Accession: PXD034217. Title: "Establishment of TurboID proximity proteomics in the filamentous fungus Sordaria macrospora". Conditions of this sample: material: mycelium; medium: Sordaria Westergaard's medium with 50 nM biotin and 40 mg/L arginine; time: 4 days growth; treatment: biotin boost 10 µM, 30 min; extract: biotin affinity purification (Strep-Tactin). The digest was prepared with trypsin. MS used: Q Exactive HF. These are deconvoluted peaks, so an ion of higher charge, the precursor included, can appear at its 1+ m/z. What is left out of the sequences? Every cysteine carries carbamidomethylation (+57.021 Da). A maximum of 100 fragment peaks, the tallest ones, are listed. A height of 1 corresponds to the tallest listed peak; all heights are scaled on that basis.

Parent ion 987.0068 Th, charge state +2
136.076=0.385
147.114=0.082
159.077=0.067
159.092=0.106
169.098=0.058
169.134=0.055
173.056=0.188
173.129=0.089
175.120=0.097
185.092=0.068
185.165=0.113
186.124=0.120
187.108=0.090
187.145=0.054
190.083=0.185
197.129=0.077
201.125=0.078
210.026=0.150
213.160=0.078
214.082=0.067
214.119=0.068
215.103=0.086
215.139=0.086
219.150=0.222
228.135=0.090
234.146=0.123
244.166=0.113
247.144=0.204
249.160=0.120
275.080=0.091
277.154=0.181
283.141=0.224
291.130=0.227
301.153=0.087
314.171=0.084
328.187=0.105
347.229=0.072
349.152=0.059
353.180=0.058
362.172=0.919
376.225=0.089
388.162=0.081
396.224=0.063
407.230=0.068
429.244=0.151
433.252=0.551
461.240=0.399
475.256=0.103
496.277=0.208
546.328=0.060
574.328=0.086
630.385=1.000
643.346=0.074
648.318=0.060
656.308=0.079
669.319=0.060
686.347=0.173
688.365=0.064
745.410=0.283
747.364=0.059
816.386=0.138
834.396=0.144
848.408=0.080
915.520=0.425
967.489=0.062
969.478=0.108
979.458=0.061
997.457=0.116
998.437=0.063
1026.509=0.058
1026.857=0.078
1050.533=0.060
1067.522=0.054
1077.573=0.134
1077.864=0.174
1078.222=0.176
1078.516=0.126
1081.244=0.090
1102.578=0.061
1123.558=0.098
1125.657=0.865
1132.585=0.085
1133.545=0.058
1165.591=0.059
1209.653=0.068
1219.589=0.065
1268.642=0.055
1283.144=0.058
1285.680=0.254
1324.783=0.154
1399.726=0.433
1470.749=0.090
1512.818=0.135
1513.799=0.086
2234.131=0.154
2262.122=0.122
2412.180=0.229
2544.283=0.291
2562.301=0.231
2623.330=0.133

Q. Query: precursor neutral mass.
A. 1971.999 Da, where the mass equals 2 times (m/z − 1.00728).

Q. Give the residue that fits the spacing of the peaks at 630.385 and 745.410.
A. The observed gap, 115.025, agrees with the residue mass of aspartate (D), 115.027.

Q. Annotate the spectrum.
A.
147.11: y1
234.15: y2
347.23: y3
630.39: y6
745.41: y7
915.52: y9
1125.66: y11
1285.68: y12
643.35: y12^2
1399.73: y13
1512.82: y14
247.14: b2
362.17: b3
461.24: b4
574.33: b5
688.37: b6
848.41: b7
1268.64: y12-17
219.15: a2
546.33: a5
314.17: int VDV
328.19: int DVI
496.28: int PIGID

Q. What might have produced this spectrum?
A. FVDVINCPIGIDPVSLSK
Match confidence: good

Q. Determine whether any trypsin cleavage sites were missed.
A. Zero missed sites.

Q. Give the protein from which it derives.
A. Uncharacterized protein (SMACR_01474, A0A8S8ZUC3), residues 380 to 397.

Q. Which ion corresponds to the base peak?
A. The signal at m/z 630.385 corresponds to y6, namely the last 6 residues (PVSLSK), charge 1+.